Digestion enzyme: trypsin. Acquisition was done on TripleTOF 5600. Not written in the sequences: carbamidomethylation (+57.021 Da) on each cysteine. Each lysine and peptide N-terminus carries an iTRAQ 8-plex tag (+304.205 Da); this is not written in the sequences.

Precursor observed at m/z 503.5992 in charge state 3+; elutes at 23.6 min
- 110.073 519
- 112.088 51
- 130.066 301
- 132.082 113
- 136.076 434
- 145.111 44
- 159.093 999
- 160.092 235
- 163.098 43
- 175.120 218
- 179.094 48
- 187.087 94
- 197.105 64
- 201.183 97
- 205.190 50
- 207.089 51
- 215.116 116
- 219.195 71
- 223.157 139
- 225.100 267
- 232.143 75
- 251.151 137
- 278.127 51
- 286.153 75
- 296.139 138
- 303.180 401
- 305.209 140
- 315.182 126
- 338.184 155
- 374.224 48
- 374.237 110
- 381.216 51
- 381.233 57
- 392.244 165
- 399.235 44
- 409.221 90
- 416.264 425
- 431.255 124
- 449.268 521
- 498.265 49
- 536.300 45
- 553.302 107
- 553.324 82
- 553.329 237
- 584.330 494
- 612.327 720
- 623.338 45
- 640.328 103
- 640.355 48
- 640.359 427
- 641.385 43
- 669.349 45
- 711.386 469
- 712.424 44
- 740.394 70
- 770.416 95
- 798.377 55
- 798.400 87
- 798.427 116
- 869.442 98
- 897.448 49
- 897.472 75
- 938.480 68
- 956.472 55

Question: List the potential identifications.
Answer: SGYWASHLAGR, 99%

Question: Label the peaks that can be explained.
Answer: 159.093 imm. W; 612.327 b(3); 449.268 b(2); 110.073 imm. H; 584.330 a(3); 711.386 y(7); 136.076 imm. Y; 416.264 y(4); 303.180 y(3); 225.100 internal-SH; 175.120 y(1); 392.244 b(1); 338.184 internal-SHL; 223.157 internal-HL-CO; 296.139 internal-ASH; 251.151 internal-HL; 431.255 b(2)-H2O; 215.116 y(2)-NH3; 869.442 b(5); 770.416 a(4); 409.221 internal-ASHL; 798.400 b(4); 553.324 y(5); 232.143 y(2); 897.472 y(8); 286.153 y(3)-NH3; 938.480 b(6)-H2O; 197.105 internal-SH-CO; 956.472 b(6); 207.089 internal-SH-H2O; 278.127 internal-ASH-H2O; 112.088 imm. R-NH3; 640.355 y(6); 623.338 y(6)-NH3; 536.300 y(5)-NH3; 399.235 y(4)-NH3

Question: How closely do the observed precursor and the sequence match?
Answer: Calculated m/z 503.6019 implies an error of -5.4 ppm.

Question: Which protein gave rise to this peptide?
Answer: UDP-glucose glycoprotein glucosyltransferase 1 (UGGT1, A0ABI7YAP5), residues 1401 to 1411.

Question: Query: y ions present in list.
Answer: y1, y2, y3, y4, y5, y6, y7 and y8.